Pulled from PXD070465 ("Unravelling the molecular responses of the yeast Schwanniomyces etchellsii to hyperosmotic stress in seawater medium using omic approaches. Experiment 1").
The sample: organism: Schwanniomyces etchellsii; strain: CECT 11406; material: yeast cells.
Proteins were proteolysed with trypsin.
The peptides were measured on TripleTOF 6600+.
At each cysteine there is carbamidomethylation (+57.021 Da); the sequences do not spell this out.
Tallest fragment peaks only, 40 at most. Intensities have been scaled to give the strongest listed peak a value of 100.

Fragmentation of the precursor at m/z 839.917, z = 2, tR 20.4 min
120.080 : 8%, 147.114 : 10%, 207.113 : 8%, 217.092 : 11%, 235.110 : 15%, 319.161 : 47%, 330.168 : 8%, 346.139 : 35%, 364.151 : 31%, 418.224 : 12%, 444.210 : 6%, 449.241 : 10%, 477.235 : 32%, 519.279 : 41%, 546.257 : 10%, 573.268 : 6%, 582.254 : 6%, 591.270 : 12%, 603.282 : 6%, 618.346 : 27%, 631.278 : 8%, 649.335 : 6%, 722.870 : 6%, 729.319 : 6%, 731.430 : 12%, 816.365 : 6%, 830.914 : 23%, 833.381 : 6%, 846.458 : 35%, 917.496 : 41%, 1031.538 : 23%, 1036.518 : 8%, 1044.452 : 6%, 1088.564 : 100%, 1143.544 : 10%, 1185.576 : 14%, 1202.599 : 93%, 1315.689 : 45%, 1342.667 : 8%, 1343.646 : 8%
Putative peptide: FSELNGNADIVTVGDK
Assignment confidence: secure
Also possible: -
Mods: none; Elemental formula: C72H115N19O27; Theoretical neutral mass: 1677.8210 Da; Bonds covered: 12 of 15; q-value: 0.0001; Neutral mass: 1677.819 Da; Order taken from the database: F1-S2, T12-V13, G14-D15
Peak labels: 120.08 [immonium F] | 147.11 [y_1] | 207.11 [a_2] | 235.11 [b_2] | 319.16 [y_3] | 330.17 [SEL internal] | 346.14 [b_3-H2O] | 364.15 [b_3] | 444.21 [SELN internal] | 449.24 [a_4] | 477.24 [b_4] | 519.28 [y_5] | 573.27 [b_5-H2O] | 618.35 [y_6] | 631.28 [b_6-NH3] | 649.34 [y_13-H2O++] | 722.87 [y_14++] | 731.43 [y_7] | 830.91 [p-H2O++] | 833.38 [b_8] | 846.46 [y_8] | 917.50 [y_9] | 1031.54 [y_10] | 1088.56 [y_11] | 1143.54 [b_11-NH3] | 1185.58 [y_12-NH3] | 1202.60 [y_12] | 1315.69 [y_13] | 1342.67 [b_13-H2O] | 1343.65 [b_13-NH3]